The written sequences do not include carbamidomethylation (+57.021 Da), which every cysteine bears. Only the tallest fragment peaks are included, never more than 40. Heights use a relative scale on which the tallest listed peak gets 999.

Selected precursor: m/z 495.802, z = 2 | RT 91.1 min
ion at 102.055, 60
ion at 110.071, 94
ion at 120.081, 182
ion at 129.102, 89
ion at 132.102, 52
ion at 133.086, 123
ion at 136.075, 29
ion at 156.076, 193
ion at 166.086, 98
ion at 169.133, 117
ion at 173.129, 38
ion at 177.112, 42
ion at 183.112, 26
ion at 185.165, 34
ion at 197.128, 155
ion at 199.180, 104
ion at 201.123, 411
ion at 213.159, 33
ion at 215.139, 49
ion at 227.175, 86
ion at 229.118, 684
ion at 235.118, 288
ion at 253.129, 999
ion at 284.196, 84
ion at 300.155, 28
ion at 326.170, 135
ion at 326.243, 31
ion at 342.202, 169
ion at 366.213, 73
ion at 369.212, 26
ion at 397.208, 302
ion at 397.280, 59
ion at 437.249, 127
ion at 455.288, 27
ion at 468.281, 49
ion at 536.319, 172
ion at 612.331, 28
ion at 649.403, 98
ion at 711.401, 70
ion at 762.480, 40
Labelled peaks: immonium E (102.055); immonium H (110.071); y1 (156.076); internal LV-CO (185.165); internal IL-CO (199.180); a2 (201.123); internal LV (213.159); internal IL (227.175); b2 (229.118); y2-H2O (235.118); y2 (253.129); internal LVA (284.196); internal ILV (326.243); b3 (342.202); y3 (366.213); internal ILVA (397.280); y4 (437.249); b4 (455.288); y5 (536.319); y6 (649.403); y7 (762.480)
Putative peptide: VEILVALPH (confidence 0.99)
Modifications: none
Molecular formula: C47H79N11O12
Explained intensity: 70%
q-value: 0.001
Protein: Endophilin-A1 (SH3GL2, Q99962)
Organism: Homo sapiens
Neutral mass: 989.589 Da
Order not shown by the fragments: V1-E2

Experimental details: The specimen is from Homo sapiens. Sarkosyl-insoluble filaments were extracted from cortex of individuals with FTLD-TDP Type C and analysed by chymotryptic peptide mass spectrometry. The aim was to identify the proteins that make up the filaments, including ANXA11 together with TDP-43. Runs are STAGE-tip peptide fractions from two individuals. The sample: material: prefrontal cortex, sarkosyl-insoluble filament extract; clinical group: FTLD-TDP type C; extract: sarkosyl-insoluble, chymotrypsin digest; fraction: 4. For digestion, chymotrypsin was used. The instrument in this experiment was Q Exactive Plus; ions were fragmented by HCD.